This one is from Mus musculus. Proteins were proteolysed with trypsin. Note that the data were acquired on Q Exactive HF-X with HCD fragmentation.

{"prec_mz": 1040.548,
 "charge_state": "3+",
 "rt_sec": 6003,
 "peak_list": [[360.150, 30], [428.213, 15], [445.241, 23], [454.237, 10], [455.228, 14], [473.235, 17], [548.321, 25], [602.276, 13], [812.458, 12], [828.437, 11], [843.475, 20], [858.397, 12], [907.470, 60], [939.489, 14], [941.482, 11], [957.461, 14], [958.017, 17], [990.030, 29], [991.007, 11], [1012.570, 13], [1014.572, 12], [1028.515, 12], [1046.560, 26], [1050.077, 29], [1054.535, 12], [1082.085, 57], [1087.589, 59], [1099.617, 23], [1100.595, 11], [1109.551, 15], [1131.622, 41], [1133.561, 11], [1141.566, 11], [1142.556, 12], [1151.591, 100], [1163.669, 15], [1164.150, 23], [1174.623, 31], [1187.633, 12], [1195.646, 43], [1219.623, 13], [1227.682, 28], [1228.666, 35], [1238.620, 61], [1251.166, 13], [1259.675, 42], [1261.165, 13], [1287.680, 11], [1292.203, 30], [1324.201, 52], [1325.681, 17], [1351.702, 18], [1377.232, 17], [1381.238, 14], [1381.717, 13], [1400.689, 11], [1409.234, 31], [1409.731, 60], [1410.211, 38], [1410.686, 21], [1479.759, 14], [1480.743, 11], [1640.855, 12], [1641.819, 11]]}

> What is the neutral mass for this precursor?
M = (m/z − 1.00728) × 3 = 3118.622 Da.

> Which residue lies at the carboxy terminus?
Arginine, i.e. R.

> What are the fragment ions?
y4 548.321, y7 +PFD 907.470, y7²⁺ 454.237, y8 +F 1054.535, y9 +P 1151.591, y10 +S 1238.620, y11 +I 1351.702, y12 +Q 1479.759, y15²⁺ +RLE 939.489, y16²⁺ +T 990.030, y17²⁺ +I 1046.560, y18²⁺ +A 1082.085, y19²⁺ +V 1131.622, y20²⁺ +Q 1195.646, y21²⁺ +Q 1259.675, y22²⁺ +E 1324.201, y24²⁺ +GL 1409.234, b4 360.150, b5 +L 473.235, b6 +E 602.276, b8 +QQ 858.397, b9 +V 957.461, b15 1640.855, y7-CH4SO 843.475, y9-CH4SO 1087.589, y10-CH4SO 1174.623, y16-CH4SO²⁺ 958.017, y17-CH4SO²⁺ 1014.572, y18-CH4SO²⁺ 1050.077, y19-CH4SO²⁺ 1099.617, y21-CH4SO²⁺ 1227.682, y21-NH3²⁺ 1251.166, y22-CH4SO²⁺ 1292.203, b5-H2O 455.228, b13-NH3 1381.717, a5 445.241, int. QGLE 428.213, y24²⁺ M+1 1409.731

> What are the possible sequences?
SSQGLEQQVAITRLEQISPFPFDLIM(ox)R
Reliability: 0.99
Runners-up: none found

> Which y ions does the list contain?
y4, y7, y8, y9, y10, y11, y12, y15, y16, y17, y18, y19, y20, y21, y22 and y24.

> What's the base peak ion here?
At m/z 1151.591 the ion is y9, which denotes the last 9 residues (PFPFDLIMR), charge 1+.